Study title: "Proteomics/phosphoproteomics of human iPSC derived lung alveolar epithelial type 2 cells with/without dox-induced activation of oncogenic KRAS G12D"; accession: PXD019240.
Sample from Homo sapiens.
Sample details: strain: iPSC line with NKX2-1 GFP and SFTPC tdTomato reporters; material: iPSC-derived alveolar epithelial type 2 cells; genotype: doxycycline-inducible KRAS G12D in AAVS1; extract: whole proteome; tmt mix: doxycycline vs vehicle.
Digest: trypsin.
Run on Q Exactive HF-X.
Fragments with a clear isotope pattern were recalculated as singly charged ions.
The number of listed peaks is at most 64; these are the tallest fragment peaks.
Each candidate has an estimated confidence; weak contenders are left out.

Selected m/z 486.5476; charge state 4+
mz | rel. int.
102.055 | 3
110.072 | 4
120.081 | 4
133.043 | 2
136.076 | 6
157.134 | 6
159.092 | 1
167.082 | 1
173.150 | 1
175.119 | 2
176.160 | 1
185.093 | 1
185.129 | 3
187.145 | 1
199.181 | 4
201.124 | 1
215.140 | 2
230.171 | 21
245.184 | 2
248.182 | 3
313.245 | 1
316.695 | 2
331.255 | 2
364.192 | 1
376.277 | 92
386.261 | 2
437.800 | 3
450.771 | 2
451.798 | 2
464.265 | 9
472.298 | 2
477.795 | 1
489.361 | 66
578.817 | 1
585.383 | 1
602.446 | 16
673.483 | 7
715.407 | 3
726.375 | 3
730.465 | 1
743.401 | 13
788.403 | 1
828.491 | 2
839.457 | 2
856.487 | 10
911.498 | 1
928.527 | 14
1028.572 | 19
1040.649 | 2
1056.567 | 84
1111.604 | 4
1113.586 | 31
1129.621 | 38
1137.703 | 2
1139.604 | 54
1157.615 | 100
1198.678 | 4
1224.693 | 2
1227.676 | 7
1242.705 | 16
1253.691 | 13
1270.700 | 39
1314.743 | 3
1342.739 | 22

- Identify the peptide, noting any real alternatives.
  (tmt)-NRNELAETLALLK(tmt)
Match confidence: very high
Competing matches: none

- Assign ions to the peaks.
  m/z 102.055: imm E
m/z 157.134: int. LA-28
m/z 185.129: int. LA
m/z 187.145: int. TL-28
m/z 215.140: int. TL
m/z 230.171: whole tag
m/z 245.184: y2(2+)
m/z 376.277: y1
m/z 464.265: b6(2+)
m/z 489.361: y2
m/z 602.446: y3
m/z 673.483: y4
m/z 715.407: a4
m/z 726.375: b4-17
m/z 743.401: b4
m/z 828.491: a5
m/z 839.457: b5-17
m/z 856.487: b5
m/z 1028.572: a7
m/z 1056.567: b7
m/z 1129.621: a8
m/z 1139.604: b8-18
m/z 1157.615: b8
m/z 1242.705: a9
m/z 1270.700: b9

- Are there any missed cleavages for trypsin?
  No cut occurred after R2, so the count is 1.

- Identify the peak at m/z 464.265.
  m/z 464.265 is assigned as b6(2+), that is, the first 6 residues (NRNELA), charge 2+.

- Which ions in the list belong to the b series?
  b4, b5, b6, b7, b8 and b9.